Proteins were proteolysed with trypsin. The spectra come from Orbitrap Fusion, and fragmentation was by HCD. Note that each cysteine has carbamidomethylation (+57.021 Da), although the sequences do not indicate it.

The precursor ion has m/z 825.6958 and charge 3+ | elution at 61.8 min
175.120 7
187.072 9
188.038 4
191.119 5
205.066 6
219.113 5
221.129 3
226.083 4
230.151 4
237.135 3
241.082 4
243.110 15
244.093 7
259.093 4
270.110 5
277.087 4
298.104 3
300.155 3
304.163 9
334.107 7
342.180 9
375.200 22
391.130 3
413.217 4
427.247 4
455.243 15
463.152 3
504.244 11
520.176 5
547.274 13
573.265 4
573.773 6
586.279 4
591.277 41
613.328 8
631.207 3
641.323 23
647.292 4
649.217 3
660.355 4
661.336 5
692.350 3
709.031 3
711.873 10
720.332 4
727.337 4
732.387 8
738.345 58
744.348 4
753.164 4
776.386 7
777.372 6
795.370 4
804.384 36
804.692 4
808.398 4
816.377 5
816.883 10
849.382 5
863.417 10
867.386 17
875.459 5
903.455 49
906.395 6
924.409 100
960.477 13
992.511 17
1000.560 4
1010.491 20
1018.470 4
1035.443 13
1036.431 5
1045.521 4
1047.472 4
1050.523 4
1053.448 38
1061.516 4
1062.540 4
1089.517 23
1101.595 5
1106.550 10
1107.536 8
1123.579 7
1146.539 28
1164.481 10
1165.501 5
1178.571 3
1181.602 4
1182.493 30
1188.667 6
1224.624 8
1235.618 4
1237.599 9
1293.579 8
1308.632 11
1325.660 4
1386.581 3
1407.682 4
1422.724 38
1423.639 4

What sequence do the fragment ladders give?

The neutral mass calculated from the precursor m/z 825.6958 and charge 3+ is 2474.066 Da.

Start at 19.018 (water plus a proton) and follow the y series from the C-terminus:
y2 304.163: +285.145 = tentatively E + R, or V + W, order unknown
y3 375.200: +71.037 = A
y4 504.244: +129.044 = E
y5 591.277: +87.033 = S
y6 738.345: +147.068 = F
y7 867.386: +129.041 = E
y8 924.409: +57.023 = G
y9 1053.448: +129.039 = E
y10 1182.493: +129.045 = E
What remains between the final y ion and the whole peptide (MH+)? 1292.58 = a stretch of undetermined residues

b-ion series, N-terminus onward, starting at 1.007 (a proton):
b2 219.113: +218.106 = tentatively A + F, order unknown
b4 455.243: +236.130 = tentatively H + V, order unknown
b5 641.323: +186.080 = W
b6 804.384: +163.061 = Y
b7 903.455: +99.071 = V
b8 960.477: +57.022 = G
b9 1089.517: +129.040 = E
b10 1146.539: +57.022 = G
b11 1293.579: +147.040 = M(+15.99)

These steps get as far as <gap 218.106><gap 236.130>WYVGEGM[+15.9949]EEGEFSEA<gap 285.145>, leaving the gaps open.

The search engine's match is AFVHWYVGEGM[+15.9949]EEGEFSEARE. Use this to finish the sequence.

218.106 = AF (calculated 218.106)
236.130 = VH (calculated 236.127)
285.145 = RE (calculated 285.144)
The peptide's calculated mass is 2474.048 Da.

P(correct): 0.99
Peak identities: {"y_2": 304.16, "y_3": 375.20, "y_4": 504.24, "y_5": 591.28, "y_6": 738.35, "y_7": 867.39, "y_8": 924.41, "y_9": 1053.45, "y_10": 1182.49, "b_2": 219.11, "b_4": 455.24, "b_5": 641.32, "b_6": 804.38, "b_7": 903.46, "b_8": 960.48, "b_9": 1089.52, "b_10": 1146.54, "b_10^2": 573.77, "b_11": 1293.58, "b_11^2": 647.29, "y_5-H2O": 573.27, "y_6-H2O": 720.33, "y_7-H2O": 849.38, "y_8-H2O": 906.40, "y_9-H2O": 1035.44, "y_9-NH3": 1036.43, "y_10-H2O": 1164.48, "a_2": 191.12, "a_4": 427.25, "a_5": 613.33, "a_6": 776.39, "a_7": 875.46, "internal GE": 187.07, "internal GM[+15.9949]": 205.07, "internal GEG-H2O": 226.08, "internal VH": 237.14, "internal EE-H2O": 241.08, "internal GEG": 244.09, "internal EE": 259.09, "internal M[+15.9949]E": 277.09, "internal EGM[+15.9949]": 334.11, "internal GEGM[+15.9949]": 391.13, "internal EGM[+15.9949]E": 463.15, "internal VHWY": 586.28}